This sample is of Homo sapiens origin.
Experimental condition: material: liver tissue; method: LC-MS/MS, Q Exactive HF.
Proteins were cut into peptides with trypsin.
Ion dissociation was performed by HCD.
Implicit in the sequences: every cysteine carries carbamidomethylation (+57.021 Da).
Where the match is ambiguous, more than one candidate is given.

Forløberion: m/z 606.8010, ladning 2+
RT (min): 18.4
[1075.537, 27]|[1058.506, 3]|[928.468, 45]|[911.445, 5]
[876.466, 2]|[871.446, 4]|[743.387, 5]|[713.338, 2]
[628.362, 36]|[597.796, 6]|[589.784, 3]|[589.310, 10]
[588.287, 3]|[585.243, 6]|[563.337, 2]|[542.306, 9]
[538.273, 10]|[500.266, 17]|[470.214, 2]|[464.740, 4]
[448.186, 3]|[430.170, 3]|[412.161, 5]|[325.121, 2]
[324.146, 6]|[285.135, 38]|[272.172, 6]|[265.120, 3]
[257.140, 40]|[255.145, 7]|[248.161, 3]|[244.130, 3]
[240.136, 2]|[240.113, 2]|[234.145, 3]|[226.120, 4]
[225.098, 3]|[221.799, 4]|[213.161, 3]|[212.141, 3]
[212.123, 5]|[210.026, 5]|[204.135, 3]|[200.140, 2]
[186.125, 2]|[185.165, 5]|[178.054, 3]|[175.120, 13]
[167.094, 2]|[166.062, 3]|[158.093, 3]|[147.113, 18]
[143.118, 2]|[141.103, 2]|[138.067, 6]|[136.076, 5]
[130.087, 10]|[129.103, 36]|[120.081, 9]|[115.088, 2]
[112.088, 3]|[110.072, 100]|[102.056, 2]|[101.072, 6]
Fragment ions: [(175.120, "y1 +R"), (272.172, "y2 +P"), (500.266, "y4 +PM"), (628.362, "y5 +K"), (743.387, "y6 +D"), (871.446, "y7 +Q"), (928.468, "y8 +G"), (464.740, "y8 2+"), (1075.537, "y9 +F"), (538.273, "y9 2+"), (285.135, "b2 +HF"), (470.214, "b4 +GQ"), (585.243, "b5 +D"), (713.338, "b6 +K"), (158.093, "y1-NH3"), (255.145, "y2-NH3"), (911.445, "y8-NH3"), (1058.506, "y9-NH3"), (324.146, "b3-H2O"), (257.140, "a2"), (597.796, "p-H2O 2+"), (244.130, "internal DK"), (448.186, "internal FGQD"), (101.072, "immonium Q"), (110.072, "immonium H"), (112.088, "immonium R-NH3"), (120.081, "immonium F")]
Shortlist: {"HFGQDKPMPR": "99%"}
Modifications: none
Monoisotopic mass: 1211.5870 Da
Mass error: +0.4 ppm
Protein: 17-beta-hydroxysteroid dehydrogenase type 2 (HSD17B2, P37059)
Protein's organism: Homo sapiens
Precursor neutral mass: 1211.587 Da
Residues whose order the peaks leave open: P7-M8